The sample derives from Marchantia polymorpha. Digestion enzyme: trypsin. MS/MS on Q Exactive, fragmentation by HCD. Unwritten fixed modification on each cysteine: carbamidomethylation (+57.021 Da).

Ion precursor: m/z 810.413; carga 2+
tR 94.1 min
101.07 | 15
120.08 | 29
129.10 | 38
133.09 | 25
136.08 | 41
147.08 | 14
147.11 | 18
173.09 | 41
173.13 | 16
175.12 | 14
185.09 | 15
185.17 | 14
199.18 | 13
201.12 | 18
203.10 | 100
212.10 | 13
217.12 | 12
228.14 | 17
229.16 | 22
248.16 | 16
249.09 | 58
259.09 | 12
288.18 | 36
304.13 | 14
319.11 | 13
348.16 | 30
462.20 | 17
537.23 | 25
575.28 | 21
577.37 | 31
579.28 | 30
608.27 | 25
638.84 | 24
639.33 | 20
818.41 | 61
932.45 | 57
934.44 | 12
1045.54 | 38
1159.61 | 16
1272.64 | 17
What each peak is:
147.11 y1
248.16 y2
537.23 y4
608.27 y5
818.41 y7
932.45 y8
1045.54 y9
249.09 b2
348.16 b3
462.20 b4
575.28 b5
129.10 y1-H2O
185.09 b2-CH4SO
Peptide: M[Oxidation]TVNLINPIACETK (confident, 99%)
Molecular formula: C68H118N18O23S2
Bond coverage: 10 of 13
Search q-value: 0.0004
Order not fixed by the main ion series: M1-T2, P8-I9, C11-E12